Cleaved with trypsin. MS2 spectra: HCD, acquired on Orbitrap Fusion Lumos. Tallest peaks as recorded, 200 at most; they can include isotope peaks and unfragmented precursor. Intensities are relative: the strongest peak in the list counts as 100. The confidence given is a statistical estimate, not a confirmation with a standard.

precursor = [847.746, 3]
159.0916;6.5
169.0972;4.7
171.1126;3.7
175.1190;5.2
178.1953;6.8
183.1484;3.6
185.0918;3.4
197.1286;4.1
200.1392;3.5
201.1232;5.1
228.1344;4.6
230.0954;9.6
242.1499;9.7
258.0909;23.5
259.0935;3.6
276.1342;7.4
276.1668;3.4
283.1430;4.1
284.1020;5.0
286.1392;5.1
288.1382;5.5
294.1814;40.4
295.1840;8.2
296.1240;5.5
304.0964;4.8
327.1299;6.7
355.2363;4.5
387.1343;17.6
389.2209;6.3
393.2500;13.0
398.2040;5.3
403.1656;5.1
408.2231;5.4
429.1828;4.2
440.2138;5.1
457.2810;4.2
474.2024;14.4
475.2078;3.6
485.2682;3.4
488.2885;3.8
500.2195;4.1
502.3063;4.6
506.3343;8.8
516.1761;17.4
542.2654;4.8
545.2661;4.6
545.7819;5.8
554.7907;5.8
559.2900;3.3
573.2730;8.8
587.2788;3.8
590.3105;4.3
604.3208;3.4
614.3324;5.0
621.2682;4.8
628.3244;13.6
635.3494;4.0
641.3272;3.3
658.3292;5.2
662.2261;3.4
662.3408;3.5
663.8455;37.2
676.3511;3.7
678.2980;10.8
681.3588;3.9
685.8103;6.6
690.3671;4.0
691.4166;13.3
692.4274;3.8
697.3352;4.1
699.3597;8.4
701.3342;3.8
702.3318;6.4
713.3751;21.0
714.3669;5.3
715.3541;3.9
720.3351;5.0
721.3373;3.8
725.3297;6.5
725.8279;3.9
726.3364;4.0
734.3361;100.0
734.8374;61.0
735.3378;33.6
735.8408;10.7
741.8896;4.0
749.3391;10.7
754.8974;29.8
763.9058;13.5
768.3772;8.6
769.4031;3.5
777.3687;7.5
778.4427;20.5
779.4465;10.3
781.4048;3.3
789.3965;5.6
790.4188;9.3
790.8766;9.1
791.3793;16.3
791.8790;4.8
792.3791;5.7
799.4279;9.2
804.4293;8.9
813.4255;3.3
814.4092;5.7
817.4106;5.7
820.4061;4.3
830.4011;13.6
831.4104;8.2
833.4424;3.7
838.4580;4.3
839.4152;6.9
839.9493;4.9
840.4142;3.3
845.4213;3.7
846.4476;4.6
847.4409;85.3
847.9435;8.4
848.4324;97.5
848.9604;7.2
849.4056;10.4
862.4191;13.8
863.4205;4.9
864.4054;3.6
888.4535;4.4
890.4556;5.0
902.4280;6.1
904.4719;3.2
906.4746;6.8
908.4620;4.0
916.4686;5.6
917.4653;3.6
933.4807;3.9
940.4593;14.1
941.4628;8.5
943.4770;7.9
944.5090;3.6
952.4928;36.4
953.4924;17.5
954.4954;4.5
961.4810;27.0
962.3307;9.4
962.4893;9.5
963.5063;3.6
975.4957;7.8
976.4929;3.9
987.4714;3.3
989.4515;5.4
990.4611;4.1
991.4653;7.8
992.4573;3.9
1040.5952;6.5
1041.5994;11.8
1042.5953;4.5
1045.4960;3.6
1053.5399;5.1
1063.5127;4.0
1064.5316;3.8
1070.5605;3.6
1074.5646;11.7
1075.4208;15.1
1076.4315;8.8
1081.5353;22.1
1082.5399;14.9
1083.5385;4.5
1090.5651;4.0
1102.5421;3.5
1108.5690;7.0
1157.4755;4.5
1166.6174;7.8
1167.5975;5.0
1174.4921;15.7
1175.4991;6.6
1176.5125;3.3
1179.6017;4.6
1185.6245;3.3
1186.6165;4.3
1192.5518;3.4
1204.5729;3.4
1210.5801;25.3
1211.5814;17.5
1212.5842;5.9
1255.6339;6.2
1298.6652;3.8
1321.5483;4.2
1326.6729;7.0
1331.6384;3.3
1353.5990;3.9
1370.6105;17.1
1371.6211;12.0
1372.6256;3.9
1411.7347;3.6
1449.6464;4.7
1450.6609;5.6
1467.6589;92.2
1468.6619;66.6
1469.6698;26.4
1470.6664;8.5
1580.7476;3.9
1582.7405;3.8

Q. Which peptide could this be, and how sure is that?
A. VADGMVFGALLPC(cam)EEC(pam)SGQLVFK
ID confidence: 90%

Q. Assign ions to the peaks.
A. b2 171.1126, y3++ 197.1286, int. PC(cam)-CO 230.0954, int. QL 242.1499, int. PC(cam) 258.0909, int. EE 259.0935, int. FGA 276.1342, b3 286.1392, int. GMV 288.1382, y2 294.1814, y2 isotope 295.1840, int. EC(pam) 304.0964, int. GALL 355.2363, int. PC(cam)E 387.1343, int. FGAL 389.2209, y3 393.2500, int. DGMV 403.1656, b5 474.2024, b5 isotope 475.2078, int. QLVF 488.2885, int. LPC(cam)E 500.2195, y4 506.3343, int. PC(cam)EE 516.1761, b6 573.2730, y11++ 685.8103, y6 691.4166, b7-H2O 702.3318, b7 720.3351, b7 isotope 721.3373, y12-H2O++ 725.3297, y12-H2O++ isotope 725.8279, y12-H2O++ 2nd isotope 726.3364, y12++ 734.3361, y12++ isotope 734.8374, y12++ 2nd isotope 735.3378, y12++ 3rd isotope 735.8408, b8 777.3687, y7 778.4427, y7 isotope 779.4465, y13++ 790.8766, y13++ isotope 791.3793, y13++ 2nd isotope 791.8790, y13++ 3rd isotope 792.3791, a10 933.4807, b10-H2O 943.4770, y8 952.4928, y8 isotope 953.4924, y8 2nd isotope 954.4954, b10 961.4810, b10 isotope 962.4893, b11 1074.5646, y9 1081.5353, y9 isotope 1082.5399, y9 2nd isotope 1083.5385, y10 1210.5801, y10 isotope 1211.5814, y10 2nd isotope 1212.5842, b13 1331.6384, y11 1370.6105, y11 isotope 1371.6211, y11 2nd isotope 1372.6256, y12-H2O 1449.6464, y12-H2O isotope 1450.6609, y12 1467.6589, y12 isotope 1468.6619, y12 2nd isotope 1469.6698, y12 3rd isotope 1470.6664, y13 1580.7476

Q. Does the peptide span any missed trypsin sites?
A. No missed sites.

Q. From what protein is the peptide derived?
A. Poly [ADP-ribose] polymerase 1 (PARP1, P09874), residues 283 to 305.

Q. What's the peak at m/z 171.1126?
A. The m/z 171.1126 peak is b2, meaning the first 2 residues (VA), charge 1+.